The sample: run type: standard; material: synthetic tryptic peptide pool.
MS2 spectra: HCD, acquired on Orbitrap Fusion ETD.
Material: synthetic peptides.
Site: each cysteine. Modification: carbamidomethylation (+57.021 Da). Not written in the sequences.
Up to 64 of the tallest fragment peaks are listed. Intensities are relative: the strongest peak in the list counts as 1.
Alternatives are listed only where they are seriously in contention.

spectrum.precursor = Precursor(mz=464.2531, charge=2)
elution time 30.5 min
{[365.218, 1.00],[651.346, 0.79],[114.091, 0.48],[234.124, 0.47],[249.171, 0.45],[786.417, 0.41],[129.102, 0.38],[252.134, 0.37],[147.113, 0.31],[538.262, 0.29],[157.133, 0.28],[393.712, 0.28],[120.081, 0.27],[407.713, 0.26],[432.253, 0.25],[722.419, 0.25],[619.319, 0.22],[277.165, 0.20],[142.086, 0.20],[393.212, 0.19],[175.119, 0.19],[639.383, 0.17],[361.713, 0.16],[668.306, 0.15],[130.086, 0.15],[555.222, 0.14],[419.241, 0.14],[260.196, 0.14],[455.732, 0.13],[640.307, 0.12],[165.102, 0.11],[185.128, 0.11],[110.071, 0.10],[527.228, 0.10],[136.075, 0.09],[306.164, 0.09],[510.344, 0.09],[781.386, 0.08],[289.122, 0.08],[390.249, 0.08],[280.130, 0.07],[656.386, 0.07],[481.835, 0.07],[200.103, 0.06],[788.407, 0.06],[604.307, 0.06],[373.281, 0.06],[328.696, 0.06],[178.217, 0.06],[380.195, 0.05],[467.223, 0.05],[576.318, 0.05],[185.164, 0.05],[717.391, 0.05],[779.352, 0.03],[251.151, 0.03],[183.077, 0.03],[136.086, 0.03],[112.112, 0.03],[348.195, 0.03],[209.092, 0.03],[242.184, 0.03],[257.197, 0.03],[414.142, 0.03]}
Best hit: (ac)-VM(ox)EHLLK
Posterior probability: 85%
Matched intensity: 40%; Bonds covered: 6 of 6; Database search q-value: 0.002; Measured neutral mass: 926.492 Da; Order not fixed by the main ion series: none
Peak annotations: imm H 110.071, a1+ 114.091, y1-H2O+ 129.102, y1-NH3+ 130.086, b1+ 142.086, y1+ 147.113, y2-H2O+ 242.184, y2+ 260.196, b2+ 289.122, y6-CH4SO++ 361.713, y3+ 373.281, internal EHL 380.195, y6++ 393.712, internal M(ox)EH 414.142, prec-CH4SO++ 432.253, prec-NH3++ 455.732, y4+ 510.344, a4+ 527.228, b4+ 555.222, b5-CH4SO+ 604.307, y5+ 639.383, b5+ 668.306, b6-CH4SO+ 717.391, y6-CH4SO+ 722.419, b6+ 781.386, y6+ 786.417